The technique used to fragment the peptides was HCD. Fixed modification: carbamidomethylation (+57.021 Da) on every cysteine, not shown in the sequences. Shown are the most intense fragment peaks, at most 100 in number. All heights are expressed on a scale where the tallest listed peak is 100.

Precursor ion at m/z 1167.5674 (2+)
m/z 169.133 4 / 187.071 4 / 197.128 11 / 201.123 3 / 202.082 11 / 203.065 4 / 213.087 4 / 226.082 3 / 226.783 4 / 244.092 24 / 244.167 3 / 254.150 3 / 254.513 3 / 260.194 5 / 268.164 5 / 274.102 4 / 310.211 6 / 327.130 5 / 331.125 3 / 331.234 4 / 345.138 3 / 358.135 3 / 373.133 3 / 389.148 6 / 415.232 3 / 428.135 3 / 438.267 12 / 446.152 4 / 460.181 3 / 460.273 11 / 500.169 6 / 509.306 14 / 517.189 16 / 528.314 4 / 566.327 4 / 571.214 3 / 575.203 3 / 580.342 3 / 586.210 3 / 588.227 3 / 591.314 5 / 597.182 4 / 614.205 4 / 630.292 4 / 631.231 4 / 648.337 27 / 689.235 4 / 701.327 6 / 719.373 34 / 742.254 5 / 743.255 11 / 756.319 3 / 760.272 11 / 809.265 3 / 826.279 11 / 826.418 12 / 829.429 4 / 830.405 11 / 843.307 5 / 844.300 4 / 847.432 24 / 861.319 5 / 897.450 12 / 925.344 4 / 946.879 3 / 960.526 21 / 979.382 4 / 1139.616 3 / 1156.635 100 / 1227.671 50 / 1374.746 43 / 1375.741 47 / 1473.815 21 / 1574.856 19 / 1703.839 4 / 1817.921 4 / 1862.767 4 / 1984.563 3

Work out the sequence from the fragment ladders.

For the precursor at m/z 1167.5674 in charge state 2+, the neutral mass is 2333.120 Da.

Start at 19.018 (water plus a proton) and follow the y series from the C-terminus:
y2 260.194: +241.176 = a gap (could be K + L/I, in either order)
y3 331.234: +71.040 = A
y4 460.273: +129.039 = E
y5 591.314: +131.041 = M
y6 648.337: +57.023 = G
y7 719.373: +71.036 = A
y8 847.432: +128.059 = Q
y9 960.526: +113.094 = L/I
y11 1156.635: +196.109 = a gap (could be P + V, in either order)
y12 1227.671: +71.036 = A
y13 1374.746: +147.075 = F
y14 1473.815: +99.069 = V
y15 1574.856: +101.041 = T
Between the last y ion and the whole peptide (MH+): 759.27 = residues not identified by this step

b series (read from the N-terminus; start 1.007, a proton):
b? 187.071: +186.064 = a gap (could be W, or A + D, or E + G, in either order)
b? 274.102: +87.031 = S
b? 517.189: +243.087 = a gap (could be D + Q, or E + N, or G + W, in either order)
b? 631.231: +114.042 = N
b? 760.272: +129.041 = E
b? 861.319: +101.047 = T

The steps fix [gap 186.064]S[gap 243.087]NETVFA[gap 196.109]LQAGMEA[gap 241.176], where a mass stands for residues that they leave open. Each L may be isoleucine.

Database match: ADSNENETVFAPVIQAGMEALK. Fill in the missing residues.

AD accounts for the 186.064 gap (calc. 186.064).
NE accounts for the 243.087 gap (calc. 243.086).
PV accounts for the 196.109 gap (calc. 196.121).
LK accounts for the 241.176 gap (calc. 241.179).
Peptide mass: 2333.121 Da (calculated).

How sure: high, 99%
Peak annotations:
260.194,y2
331.234,y3
460.273,y4
591.314,y5
648.337,y6
719.373,y7
847.432,y8
960.526,y9
1156.635,y11
1227.671,y12
1374.746,y13
1473.815,y14
1574.856,y15
1817.921,y17
187.071,b2
274.102,b3
517.189,b5
631.231,b6
760.272,b7
861.319,b8
829.429,y8-H2O
830.405,y8-NH3
1139.616,y11-NH3
614.205,b6-NH3
742.254,b7-H2O
843.307,b8-H2O
844.300,b8-NH3
169.133,internal-PV-CO
197.128,internal-PV
201.123,internal-TV
202.082,internal-SN
203.065,internal-DS
226.082,internal-NE-H2O
244.092,internal-NE
268.164,internal-APV
310.211,internal-PVI
327.130,internal-NET-H2O
331.125,internal-SNE
345.138,internal-NET
358.135,internal-NEN
373.133,internal-ENE
389.148,internal-AGME
415.232,internal-VFAP
438.267,internal-PVIQ
446.152,internal-DSNE
509.306,internal-PVIQA
566.327,internal-PVIQAG
1375.741,y13 M+1